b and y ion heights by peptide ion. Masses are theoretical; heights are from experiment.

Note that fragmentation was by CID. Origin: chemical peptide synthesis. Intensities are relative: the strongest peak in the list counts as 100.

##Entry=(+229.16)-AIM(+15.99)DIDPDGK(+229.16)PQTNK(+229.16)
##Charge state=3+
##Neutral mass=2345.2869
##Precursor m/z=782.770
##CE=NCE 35
Peak m/z|I(rel) %|Ion
301.207|2|b1
615.882|57|y7 2+
673.396|2|y8 2+
676.354|8|b4
721.922|100|y9 2+
765.916|8|b10 2+
816.478|14|y5
835.978|12|y11 2+
904.465|49|b6
1116.544|16|b8

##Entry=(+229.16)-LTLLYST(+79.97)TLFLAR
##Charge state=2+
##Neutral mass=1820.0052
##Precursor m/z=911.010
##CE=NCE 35
Peak m/z|I(rel) %|Ion
343.254|30|b1
359.240|13|y3
444.302|19|b2
494.747|2|y8 2+
506.309|33|y4
557.386|42|b3
576.278|3|y9 2+
619.393|18|y5
632.820|4|y10 2+
670.470|56|b4
689.363|3|y11 2+
720.440|100|y6
833.533|64|b5
920.565|17|b6
988.486|12|y8
1101.579|2|b7
1151.550|32|y9
1202.627|3|b8
1264.634|18|y10
1315.711|8|b9
1377.718|11|y11
1462.780|14|b10
1478.766|17|y12
1575.864|7|b11
1646.901|8|b12

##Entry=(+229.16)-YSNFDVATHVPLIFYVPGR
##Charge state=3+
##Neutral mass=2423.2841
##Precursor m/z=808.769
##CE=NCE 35
Peak m/z|I(rel) %|Ion
329.193|2|y3
428.262|2|y4
480.266|1|b2
591.325|2|y5
632.812|34|b9 2+
649.374|2|y11 2+
682.346|67|b10 2+
699.898|2|y12 2+
730.872|1|b11 2+
738.393|6|y6
741.377|2|b4
784.951|9|y14 2+
787.414|4|b12 2+
843.956|5|b13 2+
851.477|4|y7
856.404|14|b5
917.490|3|b14 2+
955.472|4|b6
964.561|2|y8
999.022|4|b15 2+
1026.509|7|b7
1048.556|7|b16 2+
1061.614|100|y9
1127.557|15|b8
1160.683|8|y10
1297.742|2|y11
1363.684|1|b10

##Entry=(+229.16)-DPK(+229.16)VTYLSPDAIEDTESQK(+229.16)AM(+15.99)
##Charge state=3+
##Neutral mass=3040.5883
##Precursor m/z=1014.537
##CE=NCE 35
Peak m/z|I(rel) %|Ion
345.197|26|b1
449.792|2|b4 2+
500.316|6|b5 2+
577.782|2|y8 2+
581.847|20|b6 2+
594.348|8|y3
638.389|40|b7 2+
642.303|2|y9 2+
681.905|64|b8 2+
722.407|16|y4
730.432|2|b9 2+
787.945|100|b10 2+
791.877|6|y12 2+
799.508|6|b3
809.439|24|y5
823.464|60|b11 2+
840.403|14|y13 2+
880.006|50|b12 2+
883.919|4|y14 2+
898.576|8|b4
938.481|10|y6
940.461|10|y15 2+
944.527|46|b13 2+
999.624|2|b5
1002.041|26|b14 2+
1039.529|18|y7
1052.564|10|b15 2+
1117.086|62|b16 2+
1154.556|22|y8
1160.602|8|b17 2+
1162.687|4|b6
1224.631|8|b18 2+
1275.771|12|b7
1283.599|26|y9
1349.207|44|y20 2+
1362.803|18|b8
1396.683|10|y10
1403.260|8|b19 2+
1438.778|4|b20 2+
1467.720|16|y11
1574.883|2|b10
1679.800|12|y13
1759.004|2|b12
1766.832|4|y14

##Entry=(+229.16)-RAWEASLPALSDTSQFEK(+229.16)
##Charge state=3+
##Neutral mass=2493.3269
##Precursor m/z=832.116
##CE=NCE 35
Peak m/z|I(rel) %|Ion
376.276|34|y1
386.271|2|b1
386.719|8|b4 2+
390.726|1|y4 2+
422.237|4|b5 2+
434.242|1|y5 2+
457.308|4|b2
465.753|18|b6 2+
484.766|2|y6 2+
505.318|51|y2
522.295|39|b7 2+
570.822|22|b8 2+
585.796|5|y8 2+
606.340|51|b9 2+
642.338|4|y9 2+
643.388|5|b3
652.387|81|y3
662.882|69|b10 2+
677.856|1|y10 2+
706.398|37|b11 2+
726.383|61|y11 2+
763.912|100|b12 2+
772.430|9|b4
780.445|34|y4
782.925|5|y12 2+
814.436|28|b13 2+
843.467|7|b5
857.952|21|b14 2+
867.477|43|y5
921.981|86|b15 2+
930.500|13|b6
968.525|50|y6
995.515|59|b16 2+
1019.520|2|y16 2+
1043.583|65|b7
1060.036|41|b17 2+
1083.552|22|y7
1170.584|57|y8
1211.673|13|b9
1283.668|8|y9
1324.757|10|b10
1354.705|4|y10
1411.790|2|b11
1451.758|15|y11
1526.816|5|b12
1627.864|4|b13
1714.896|2|b14
1722.911|2|y14

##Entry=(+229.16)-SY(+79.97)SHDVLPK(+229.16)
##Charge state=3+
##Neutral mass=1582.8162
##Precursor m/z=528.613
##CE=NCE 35
Peak m/z|I(rel) %|Ion
237.168|1|y2 2+
376.276|8|y1
392.665|6|b4 2+
450.179|48|b5 2+
473.328|85|y2
499.713|100|b6 2+
512.803|5|y7 2+
556.255|74|b7 2+
586.413|16|y3
604.781|1|b8 2+
685.481|8|y4
784.323|1|b4
800.508|3|y5
899.350|2|b5

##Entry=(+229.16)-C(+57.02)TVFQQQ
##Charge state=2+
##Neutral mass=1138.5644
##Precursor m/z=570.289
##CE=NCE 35
Peak m/z|I(rel) %|Ion
275.135|22|y2
390.201|3|b1
403.194|18|y3
491.249|9|b2
550.262|46|y4
590.317|83|b3
649.330|4|y5
737.385|67|b4
750.378|3|y6
865.444|100|b5
993.503|77|b6

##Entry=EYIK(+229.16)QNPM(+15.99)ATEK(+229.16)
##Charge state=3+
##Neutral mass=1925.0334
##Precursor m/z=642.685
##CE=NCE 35
Peak m/z|I(rel) %|Ion
293.113|2|b2
303.687|1|y3 2+
376.276|25|y1
382.231|2|b4 2+
406.197|2|b3
412.723|3|y5 2+
446.260|5|b5 2+
461.249|100|y6 2+
503.282|18|b6 2+
505.318|28|y2
518.271|14|y7 2+
551.808|4|b7 2+
582.300|6|y8 2+
606.366|46|y3
625.326|60|b8 2+
660.845|23|b9 2+
677.403|32|y4
711.368|12|b10 2+
760.929|8|y9 2+
763.455|8|b4
775.890|9|b11 2+
817.471|3|y10 2+
824.439|6|y5
891.514|9|b5
921.491|38|y6
1005.557|41|b6
1035.534|4|y7